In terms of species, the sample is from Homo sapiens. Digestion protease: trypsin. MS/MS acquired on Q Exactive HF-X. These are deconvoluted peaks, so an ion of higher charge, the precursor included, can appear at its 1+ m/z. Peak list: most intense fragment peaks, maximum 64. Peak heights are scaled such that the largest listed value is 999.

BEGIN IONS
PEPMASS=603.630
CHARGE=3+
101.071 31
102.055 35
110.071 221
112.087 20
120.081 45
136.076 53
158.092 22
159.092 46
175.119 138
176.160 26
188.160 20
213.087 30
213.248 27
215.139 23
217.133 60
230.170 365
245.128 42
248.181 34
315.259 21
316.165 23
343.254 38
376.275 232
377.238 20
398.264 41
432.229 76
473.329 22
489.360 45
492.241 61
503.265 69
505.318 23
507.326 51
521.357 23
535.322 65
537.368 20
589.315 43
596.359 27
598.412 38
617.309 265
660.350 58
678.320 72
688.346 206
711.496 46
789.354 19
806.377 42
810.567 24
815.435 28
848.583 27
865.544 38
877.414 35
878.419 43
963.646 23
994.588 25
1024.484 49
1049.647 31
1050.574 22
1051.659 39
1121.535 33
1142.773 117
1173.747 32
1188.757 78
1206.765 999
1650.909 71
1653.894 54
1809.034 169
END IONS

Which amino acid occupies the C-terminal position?
Arginine [R].

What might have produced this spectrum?
(tmt)-SDANAPFAQWSTER (99%)

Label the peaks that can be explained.
immonium Q 101.07; immonium E 102.06; immonium R-NH3 112.09; immonium F 120.08; y1-NH3 158.09; immonium W 159.09; y1 175.12; cleaved tag 230.17; internal-APF 316.17; b2 432.23; y4 492.24; b3 503.27; a4 589.32; b4 617.31; a5 660.35; y5 678.32; b5 688.35; y6-NH3 789.35; y6 806.38; y7 877.41; y8 1024.48; y9 1121.54